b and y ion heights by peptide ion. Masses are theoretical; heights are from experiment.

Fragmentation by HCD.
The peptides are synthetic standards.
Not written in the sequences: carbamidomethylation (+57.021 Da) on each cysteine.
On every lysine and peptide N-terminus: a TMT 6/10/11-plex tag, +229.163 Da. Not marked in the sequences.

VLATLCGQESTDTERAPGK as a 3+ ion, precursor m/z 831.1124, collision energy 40
265.679/4 = y3²⁺
329.239/100 = b1
376.276/49 = y1
379.248/17 = y5²⁺
433.297/15 = y2
442.323/58 = b2
443.769/4 = y6²⁺
494.293/43 = y7²⁺
513.360/46 = b3
530.350/85 = y3
551.806/2 = y8²⁺
601.387/36 = y4
614.407/45 = b4
645.846/9 = y10²⁺
710.367/2 = y11²⁺
727.492/24 = b5
757.488/6 = y5
802.908/5 = y13²⁺
882.923/7 = y14²⁺
886.531/2 = y6
887.522/12 = b6
939.465/9 = y15²⁺
944.544/8 = b7
945.975/2 = b15²⁺
987.578/16 = y7
989.989/6 = y16²⁺
1025.507/8 = y17²⁺
1072.602/7 = b8
1082.049/4 = y18²⁺
1102.605/3 = y8
1201.645/4 = b9
1203.653/4 = y9
1288.677/3 = b10
1290.685/10 = y10
1419.728/3 = y11
1504.751/9 = b12
1604.808/5 = y13
1605.799/5 = b13
1764.838/3 = y14

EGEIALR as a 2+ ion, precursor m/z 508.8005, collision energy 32
175.119/86 = y1
288.203/4 = y2
359.213/12 = b1
416.234/3 = b2
472.324/29 = y4
545.277/49 = b3
601.367/2 = y5
658.361/60 = b4
729.398/100 = b5
842.482/47 = b6

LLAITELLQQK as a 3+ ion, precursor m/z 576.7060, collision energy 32
252.671/2 = y2²⁺
316.700/7 = y3²⁺
343.254/4 = b1
373.242/3 = y4²⁺
376.276/62 = y1
456.338/5 = b2
504.334/81 = y2
527.375/27 = b3
632.393/79 = y3
640.460/35 = b4
741.507/18 = b5
745.477/25 = y4
858.561/4 = y5
870.550/100 = b6
983.634/57 = b7
987.604/2 = y6
1096.718/12 = b8

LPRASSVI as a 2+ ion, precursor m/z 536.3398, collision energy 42
132.102/24 = y1
231.170/22 = y2
334.226/7 = b4²⁺
343.254/100 = b1
377.742/10 = b5²⁺
421.258/38 = b6²⁺
440.307/4 = b2
470.793/19 = b7²⁺
476.271/1 = y5
596.408/1 = b3
632.373/3 = y6
729.425/55 = y7
754.477/2 = b5
841.509/6 = b6

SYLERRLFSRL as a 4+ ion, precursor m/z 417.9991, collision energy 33
316.535/47 = y7³⁺
317.202/53 = b1
345.536/20 = b6³⁺
375.235/27 = y3
396.248/7 = y6²⁺
461.264/7 = b9³⁺
480.266/100 = b2
517.801/13 = b6²⁺
522.303/33 = y4
593.350/13 = b3
635.388/13 = y5
722.392/13 = b4

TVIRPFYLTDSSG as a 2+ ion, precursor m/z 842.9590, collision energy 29
163.071/4 = y2
250.103/4 = y3
331.218/8 = b1
365.130/1 = y4
430.286/7 = b2
466.178/3 = y5
472.300/2 = b6²⁺
543.370/4 = b3
553.832/4 = b7²⁺
579.262/2 = y6
610.374/5 = b8²⁺
660.898/8 = b9²⁺
699.471/6 = b4
718.411/100 = b10²⁺
761.927/20 = b11²⁺
805.443/16 = b12²⁺
943.593/1 = b6
986.447/2 = y9
1106.656/2 = b7
1142.548/2 = y10
1219.740/3 = b8
1255.632/2 = y11
1320.788/2 = b9
1354.700/2 = y12
1435.815/2 = b10

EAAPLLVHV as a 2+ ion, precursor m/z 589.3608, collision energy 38
255.145/100 = y2
354.214/8 = y3
359.213/9 = b1
430.250/15 = b2
467.298/1 = y4
501.287/61 = b3
530.821/3 = b8²⁺
598.340/7 = b4
711.424/62 = b5
824.508/55 = b6
923.576/24 = b7

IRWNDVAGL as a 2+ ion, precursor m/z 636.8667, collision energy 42
132.102/11 = y1
189.123/13 = y2
260.160/1 = y3
343.254/6 = b1
400.242/6 = b4²⁺
457.756/100 = b5²⁺
499.355/2 = b2
507.290/8 = b6²⁺
542.809/4 = b7²⁺
571.319/2 = b8²⁺
799.478/1 = b4
914.505/11 = b5
1013.573/1 = b6

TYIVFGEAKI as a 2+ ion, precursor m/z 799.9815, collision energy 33
331.218/62 = b1
489.360/25 = y2
494.281/64 = b2
560.397/47 = y3
607.365/100 = b3
689.440/13 = y4
706.434/81 = b4
734.434/77 = b9²⁺
746.461/66 = y5
853.502/31 = b5
893.529/84 = y6
910.524/12 = b6
992.598/76 = y7
1039.566/27 = b7
1105.682/34 = y8
1110.603/11 = b8
1268.745/25 = y9

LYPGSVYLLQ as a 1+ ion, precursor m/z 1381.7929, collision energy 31
260.160/4 = y2
343.254/50 = b1
506.318/100 = b2
603.370/2 = b3
660.392/10 = b4
747.424/51 = b5
846.492/52 = b6
876.483/18 = y8
1009.556/90 = b7
1039.546/10 = y9
1122.640/82 = b8
1235.724/40 = b9

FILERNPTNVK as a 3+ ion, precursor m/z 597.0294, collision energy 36
345.721/1 = y4²⁺
376.276/93 = y1
377.239/44 = b1
394.247/24 = y5²⁺
444.779/75 = b5²⁺
451.269/1 = y6²⁺
475.344/44 = y2
490.323/57 = b2
501.800/57 = b6²⁺
529.319/50 = y7²⁺
550.327/6 = b7²⁺
589.387/74 = y3
593.841/10 = y8²⁺
600.851/7 = b8²⁺
603.407/47 = b3
650.383/32 = y9²⁺
657.872/34 = b9²⁺
690.435/34 = y4
706.925/65 = y10²⁺
732.449/50 = b4
787.488/100 = y5
888.550/9 = b5
901.530/32 = y6
1002.593/6 = b6
1200.694/3 = b8
1314.737/4 = b9
1412.842/3 = y10
1413.805/4 = b10